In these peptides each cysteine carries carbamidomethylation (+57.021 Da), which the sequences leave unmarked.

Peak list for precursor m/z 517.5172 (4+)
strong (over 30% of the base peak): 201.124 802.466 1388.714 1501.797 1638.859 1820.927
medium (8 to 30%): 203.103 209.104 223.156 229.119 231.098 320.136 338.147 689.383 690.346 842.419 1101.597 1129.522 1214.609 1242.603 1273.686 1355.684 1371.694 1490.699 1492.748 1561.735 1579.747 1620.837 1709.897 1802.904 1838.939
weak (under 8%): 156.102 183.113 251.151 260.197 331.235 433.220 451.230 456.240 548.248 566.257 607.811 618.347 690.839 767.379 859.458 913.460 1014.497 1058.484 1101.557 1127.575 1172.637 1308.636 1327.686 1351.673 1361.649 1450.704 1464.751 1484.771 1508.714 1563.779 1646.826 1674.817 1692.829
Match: DLEAHIDTANKNREEAIK [almost certain, 99%]
Modifications: none
Mass error: +0.2 ppm
Bonds covered: 11 of 17
Protein: Myosin-9 (Myh9, Q8VDD5)
Observed mass: 2066.040 Da
Stretches of unproven order: D1-L2, N10-K11, N12-E15, I17-K18
Peak labels: a_2 at 201.12, int(AH) at 209.10, int(HI-CO) at 223.16, b_2 at 229.12, int(HI) at 251.15, y_2 at 260.20, int(EAH-H2O) at 320.14, y_3 at 331.24, int(EAH) at 338.15, int(LEAH) at 451.23, b_5-H2O at 548.25, b_5 at 566.26, y_7 at 859.46, y_9 at 1101.60, y_10 at 1172.64, y_11 at 1273.69, y_12-NH3 at 1371.69, y_12 at 1388.71, y_13-NH3 at 1484.77, y_13 at 1501.80, y_14-H2O at 1620.84, y_14 at 1638.86, y_15 at 1709.90, y_16-H2O at 1820.93, y_16 at 1838.94

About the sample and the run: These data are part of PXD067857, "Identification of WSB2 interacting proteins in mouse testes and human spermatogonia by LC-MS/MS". The study covers Homo sapiens and Mus musculus. Experimental condition: material: testis lysate; treatment: anti-WSB2 pull-down. Peptides were generated by digestion with trypsin. Data were collected on Orbitrap Fusion Lumos. Charge deconvolution was applied to those fragments whose charge was readable.